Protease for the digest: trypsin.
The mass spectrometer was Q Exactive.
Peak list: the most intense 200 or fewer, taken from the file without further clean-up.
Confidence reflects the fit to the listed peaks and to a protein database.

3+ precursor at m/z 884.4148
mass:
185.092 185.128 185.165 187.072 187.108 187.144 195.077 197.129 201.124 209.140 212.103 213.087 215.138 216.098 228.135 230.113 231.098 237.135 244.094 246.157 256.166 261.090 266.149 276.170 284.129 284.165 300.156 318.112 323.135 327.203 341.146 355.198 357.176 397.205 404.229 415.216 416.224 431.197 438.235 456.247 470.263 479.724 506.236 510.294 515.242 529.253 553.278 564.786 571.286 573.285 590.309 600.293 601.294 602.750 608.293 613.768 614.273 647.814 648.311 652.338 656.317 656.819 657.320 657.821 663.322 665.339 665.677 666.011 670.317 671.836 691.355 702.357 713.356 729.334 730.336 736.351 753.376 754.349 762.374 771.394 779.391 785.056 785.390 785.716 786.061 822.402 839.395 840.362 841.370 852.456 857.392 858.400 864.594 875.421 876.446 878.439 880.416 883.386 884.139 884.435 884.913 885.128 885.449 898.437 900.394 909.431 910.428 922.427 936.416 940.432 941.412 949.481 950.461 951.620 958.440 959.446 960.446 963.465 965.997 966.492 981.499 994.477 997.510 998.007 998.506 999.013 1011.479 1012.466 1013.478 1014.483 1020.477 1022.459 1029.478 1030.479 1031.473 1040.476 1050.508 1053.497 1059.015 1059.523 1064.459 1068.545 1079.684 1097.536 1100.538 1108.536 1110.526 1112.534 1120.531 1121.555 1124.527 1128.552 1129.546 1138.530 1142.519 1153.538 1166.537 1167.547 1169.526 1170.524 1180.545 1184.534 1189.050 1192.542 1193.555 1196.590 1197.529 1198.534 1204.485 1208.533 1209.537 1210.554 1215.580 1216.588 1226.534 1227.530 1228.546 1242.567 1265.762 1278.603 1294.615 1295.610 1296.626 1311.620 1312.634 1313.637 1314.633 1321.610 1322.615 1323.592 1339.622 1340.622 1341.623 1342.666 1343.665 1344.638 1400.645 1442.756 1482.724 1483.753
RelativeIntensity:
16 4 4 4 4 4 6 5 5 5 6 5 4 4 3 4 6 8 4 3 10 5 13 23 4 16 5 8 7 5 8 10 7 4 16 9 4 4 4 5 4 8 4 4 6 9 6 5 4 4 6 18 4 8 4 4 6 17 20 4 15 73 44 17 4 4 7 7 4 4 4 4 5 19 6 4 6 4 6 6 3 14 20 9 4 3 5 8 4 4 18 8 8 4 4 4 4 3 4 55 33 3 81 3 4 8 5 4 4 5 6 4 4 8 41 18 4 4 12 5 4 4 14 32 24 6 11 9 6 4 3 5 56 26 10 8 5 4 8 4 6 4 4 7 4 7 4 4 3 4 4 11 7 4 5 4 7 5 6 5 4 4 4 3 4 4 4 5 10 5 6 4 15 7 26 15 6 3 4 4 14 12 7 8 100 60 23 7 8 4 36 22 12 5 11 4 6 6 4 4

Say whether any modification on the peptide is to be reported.
No, none to report.

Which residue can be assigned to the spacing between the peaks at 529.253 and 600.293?
The two peaks differ by 71.040; this matches alanine (A), residue mass 71.037.

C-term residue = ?
Residue: lysine (K).

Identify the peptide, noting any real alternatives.
FKQWTSMMEGLPSVATQEANMHK
Reliability: 0.99
Other candidates: nothing close

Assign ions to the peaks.
int. PS = 185.092; int. EG = 187.072; int. SV = 187.108; int. TQ-H2O = 212.103; int. TQ = 230.113; int. ME = 261.090; b2 = 276.170; int. EGL = 300.156; int. MEG = 318.112; int. GLPS = 355.198; int. EGLP = 397.205; b3 = 404.229; y3 = 415.216; int. MEGL = 431.197; int. PSVAT = 456.247; y8 2+ = 479.724; y9-H2O 2+ = 506.236; y9 2+ = 515.242; y4 = 529.253; b4-NH3 = 573.285; b4 = 590.309; y5 = 600.293; y5 iso1 = 601.294; y11 2+ = 608.293; b10 2+ = 613.768; b10 2+ iso1 = 614.273; y12-H2O 2+ = 647.814; y12-NH3 2+ = 648.311; y12 2+ = 656.819; y12 2+ iso1 = 657.320; y12 2+ iso2 = 657.821; b11 2+ = 670.317; b5 = 691.355; y13 2+ = 713.356; y6 = 729.334; y6 iso1 = 730.336; y7-NH3 = 840.362; y7-NH3 iso1 = 841.370; y7 = 857.392; y7 iso1 = 858.400; b7 = 909.431; b7 iso1 = 910.428; y8-H2O = 940.432; y8-NH3 = 941.412; y8 = 958.440; y8 iso1 = 959.446; y8 iso2 = 960.446; y9-H2O = 1011.479; b8-H2O = 1022.459; y9 = 1029.478; y9 iso1 = 1030.479; b8 = 1040.476; b19-NH3 2+ = 1053.497; y10-H2O = 1110.526; y20 2+ = 1124.527; y10 = 1128.552; y10 iso1 = 1129.546; b9 = 1169.526; b9 iso1 = 1170.524; b21 2+ = 1184.534; a10 = 1198.534; b10-H2O = 1208.533; b10-H2O iso1 = 1209.537; y11 = 1215.580; y11 iso1 = 1216.588; b10 = 1226.534; b10 iso1 = 1227.530; y12-H2O = 1294.615; y12-H2O iso1 = 1295.610; a11 = 1311.620; y12 = 1312.634; y12 iso1 = 1313.637; y12 iso2 = 1314.633; b11-H2O = 1321.610; b11-H2O iso1 = 1322.615; b11 = 1339.622; b11 iso1 = 1340.622; b11 iso2 = 1341.623; y14 = 1482.724

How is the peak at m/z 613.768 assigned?
What appears at m/z 613.768 is b10 2+, namely the first 10 residues (FKQWTSMMEG), charge 2+.

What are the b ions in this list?
b2, b3, b4, b5, b7, b8, b9, b10, b11 and b21.